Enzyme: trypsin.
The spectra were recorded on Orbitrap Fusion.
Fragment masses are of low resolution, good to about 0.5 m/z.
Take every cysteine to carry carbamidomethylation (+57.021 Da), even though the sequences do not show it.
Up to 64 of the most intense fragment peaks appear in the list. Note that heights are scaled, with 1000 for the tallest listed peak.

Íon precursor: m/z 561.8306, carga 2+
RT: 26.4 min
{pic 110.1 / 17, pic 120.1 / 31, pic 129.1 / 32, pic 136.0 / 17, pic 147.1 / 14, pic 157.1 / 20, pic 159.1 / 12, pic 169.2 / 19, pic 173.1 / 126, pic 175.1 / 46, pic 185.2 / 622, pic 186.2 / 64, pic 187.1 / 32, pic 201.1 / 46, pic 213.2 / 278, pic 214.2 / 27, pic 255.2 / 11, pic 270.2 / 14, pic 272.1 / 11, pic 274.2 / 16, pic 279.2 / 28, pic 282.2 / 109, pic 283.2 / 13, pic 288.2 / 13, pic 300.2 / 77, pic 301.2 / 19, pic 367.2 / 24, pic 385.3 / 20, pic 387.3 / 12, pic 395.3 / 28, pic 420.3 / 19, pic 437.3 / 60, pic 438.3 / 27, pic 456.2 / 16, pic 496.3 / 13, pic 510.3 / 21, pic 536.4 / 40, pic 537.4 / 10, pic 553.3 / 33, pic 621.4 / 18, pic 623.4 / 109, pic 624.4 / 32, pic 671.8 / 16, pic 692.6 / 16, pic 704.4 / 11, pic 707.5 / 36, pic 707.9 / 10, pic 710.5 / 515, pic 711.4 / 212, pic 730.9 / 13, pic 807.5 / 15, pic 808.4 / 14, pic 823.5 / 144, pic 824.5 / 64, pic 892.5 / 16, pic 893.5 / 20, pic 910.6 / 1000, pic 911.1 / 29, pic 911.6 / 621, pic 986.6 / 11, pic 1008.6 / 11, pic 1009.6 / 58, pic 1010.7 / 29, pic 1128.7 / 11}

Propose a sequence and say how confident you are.
LVSISSVYVR (prob. 0.99)

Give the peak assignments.
175.1 is y1, 185.2 is a2, 213.2 is b2, 282.2 is b3-18, 300.2 is b3, 395.3 is b4-18, 437.3 is y3, 536.4 is y4, 537.4 is y4 13C, 623.4 is y5, 624.4 is y5 13C, 710.5 is y6, 711.4 is y6 13C, 823.5 is y7, 824.5 is y7 13C, 910.6 is y8, 1009.6 is y9, 1010.7 is y9 13C

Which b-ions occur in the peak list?
b2 and b3.

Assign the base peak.
m/z 910.6 corresponds to y8, i.e. the last 8 residues (SISSVYVR), charge 1+.

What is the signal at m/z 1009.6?
Peak m/z 1009.6 -> y9: the last 9 residues (VSISSVYVR), charge 1+.